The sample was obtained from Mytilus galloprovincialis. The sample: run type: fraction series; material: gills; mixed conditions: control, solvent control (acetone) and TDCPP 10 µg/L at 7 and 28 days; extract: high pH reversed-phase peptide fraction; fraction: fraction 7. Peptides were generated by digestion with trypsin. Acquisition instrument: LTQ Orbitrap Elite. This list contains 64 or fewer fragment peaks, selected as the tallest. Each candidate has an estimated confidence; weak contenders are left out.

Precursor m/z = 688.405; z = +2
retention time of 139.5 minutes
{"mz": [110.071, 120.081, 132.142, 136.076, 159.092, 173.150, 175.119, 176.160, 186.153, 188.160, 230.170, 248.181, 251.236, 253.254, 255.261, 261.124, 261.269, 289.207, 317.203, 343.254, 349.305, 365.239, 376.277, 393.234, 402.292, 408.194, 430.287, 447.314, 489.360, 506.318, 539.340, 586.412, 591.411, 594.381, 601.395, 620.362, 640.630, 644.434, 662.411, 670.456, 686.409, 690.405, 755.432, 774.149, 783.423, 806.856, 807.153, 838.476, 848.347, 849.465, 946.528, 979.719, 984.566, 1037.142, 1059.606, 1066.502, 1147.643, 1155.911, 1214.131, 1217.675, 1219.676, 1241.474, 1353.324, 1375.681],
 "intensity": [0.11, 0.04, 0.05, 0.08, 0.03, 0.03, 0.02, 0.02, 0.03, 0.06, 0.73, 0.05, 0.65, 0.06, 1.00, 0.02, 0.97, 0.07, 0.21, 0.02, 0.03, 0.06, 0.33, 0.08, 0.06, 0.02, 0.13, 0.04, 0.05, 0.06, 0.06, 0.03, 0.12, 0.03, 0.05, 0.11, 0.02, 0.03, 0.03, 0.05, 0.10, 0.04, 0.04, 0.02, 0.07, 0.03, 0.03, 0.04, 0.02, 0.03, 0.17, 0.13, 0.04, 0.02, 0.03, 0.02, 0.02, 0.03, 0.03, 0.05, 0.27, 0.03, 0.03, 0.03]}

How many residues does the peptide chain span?
It contains 7 residues.

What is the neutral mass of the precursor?
Neutral mass = 2 × (m/z − 1.00728) = 1374.795 Da.

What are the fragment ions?
| m/z | ion |
|---|---|
| 120.081 | Imm-F |
| 136.076 | Imm-Y |
| 230.170 | tag ion |
| 289.207 | a1+ |
| 317.203 | b1+ |
| 376.277 | y1+ |
| 402.292 | a2+ |
| 430.287 | b2+ |
| 539.340 | y2+ |
| 662.411 | a4+ |
| 686.409 | y3+ |
| 690.405 | b4+ |
| 849.465 | y4+ |
| 946.528 | y5+ |
| 1059.606 | y6+ |

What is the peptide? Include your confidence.
[TMT6plex]-SLPYFYK[TMT6plex]
Confidence: secure, 99%

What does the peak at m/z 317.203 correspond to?
The m/z 317.203 peak is b1+, meaning the first residue (S), charge 1+.

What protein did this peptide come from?
Conodipine-M alpha chain (MGAL_10B035278, A0A8B6CSG1), residues 42 to 48.

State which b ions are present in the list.
b1, b2 and b4.

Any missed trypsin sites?
None present.